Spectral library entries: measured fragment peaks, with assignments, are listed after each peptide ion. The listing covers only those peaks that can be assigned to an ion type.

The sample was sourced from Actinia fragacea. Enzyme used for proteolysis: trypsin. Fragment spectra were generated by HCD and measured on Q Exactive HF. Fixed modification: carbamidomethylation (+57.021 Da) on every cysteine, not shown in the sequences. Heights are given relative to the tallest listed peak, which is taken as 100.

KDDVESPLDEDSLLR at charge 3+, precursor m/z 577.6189
102.055	12 [immonium E];
158.092	8 [y(1)-NH3];
175.118	27 [y(1)];
244.128	9 [b(2)];
288.204	11 [y(2)];
326.170	17 [internal PLD];
341.145	10 [b(3)-H2O];
488.316	53 [y(4)];
587.264	11 [b(5)];
603.345	48 [y(5)];
656.285	49 [b(6)-H2O];
674.297	67 [b(6)];
732.386	43 [y(6)];
829.398	9 [y(7)-H2O];
847.410	100 [y(7)];
960.494	16 [y(8)];
999.461	8 [b(9)]
Confidence: near certain, 99%